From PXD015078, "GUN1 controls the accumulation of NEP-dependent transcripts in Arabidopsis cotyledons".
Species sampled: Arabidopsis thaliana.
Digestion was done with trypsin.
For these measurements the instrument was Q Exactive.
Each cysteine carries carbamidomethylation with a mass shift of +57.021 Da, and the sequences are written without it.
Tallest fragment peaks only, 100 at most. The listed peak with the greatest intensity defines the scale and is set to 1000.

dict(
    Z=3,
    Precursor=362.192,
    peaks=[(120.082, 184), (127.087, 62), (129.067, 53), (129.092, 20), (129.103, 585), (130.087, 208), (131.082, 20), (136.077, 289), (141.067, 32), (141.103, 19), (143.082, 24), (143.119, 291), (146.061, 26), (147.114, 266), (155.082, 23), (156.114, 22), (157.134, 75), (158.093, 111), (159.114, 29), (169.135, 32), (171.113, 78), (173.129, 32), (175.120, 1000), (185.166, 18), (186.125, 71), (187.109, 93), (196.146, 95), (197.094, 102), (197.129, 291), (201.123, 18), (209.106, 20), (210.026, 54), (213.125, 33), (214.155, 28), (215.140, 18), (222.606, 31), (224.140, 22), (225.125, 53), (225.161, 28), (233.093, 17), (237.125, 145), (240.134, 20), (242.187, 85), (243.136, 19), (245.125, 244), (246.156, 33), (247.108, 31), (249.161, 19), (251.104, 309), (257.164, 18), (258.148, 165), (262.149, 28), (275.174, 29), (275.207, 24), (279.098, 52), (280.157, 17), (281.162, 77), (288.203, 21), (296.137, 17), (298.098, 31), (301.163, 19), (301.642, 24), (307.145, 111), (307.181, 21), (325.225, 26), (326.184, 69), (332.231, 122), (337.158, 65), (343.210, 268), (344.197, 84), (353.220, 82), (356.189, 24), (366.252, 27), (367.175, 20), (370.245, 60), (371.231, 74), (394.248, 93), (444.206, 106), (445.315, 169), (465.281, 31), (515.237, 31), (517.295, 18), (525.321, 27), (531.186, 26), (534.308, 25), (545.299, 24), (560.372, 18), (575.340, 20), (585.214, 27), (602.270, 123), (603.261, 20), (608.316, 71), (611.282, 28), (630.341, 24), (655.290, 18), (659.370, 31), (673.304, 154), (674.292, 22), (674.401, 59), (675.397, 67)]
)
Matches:
* QLGIASAHCK: very high
Modified residues: only the fixed ones | Molecular formula: C45H77N15O14S | Calculated monoisotopic mass: 1083.5495 Da | Bond coverage: 6 of 9 | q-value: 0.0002 | Neutral mass: 1083.554 Da | Order not shown by the fragments: Q1-I4
Labelled peaks: y_1-H2O 129.103 | y_1-NH3 130.087 | y_1 147.114 | a_2 214.155 | y_3²⁺ 222.606 | b_2-H2O 224.140 | b_2-NH3 225.125 | b_3-H2O 281.162 | y_5²⁺ 301.642 | y_2 307.145 | y_6²⁺ 337.158 | prec-H2O³⁺ 356.189 | b_4-H2O 394.248 | y_3 444.206 | b_5-H2O 465.281 | y_4 515.237 | y_5 602.270 | y_6-H2O 655.290 | y_6 673.304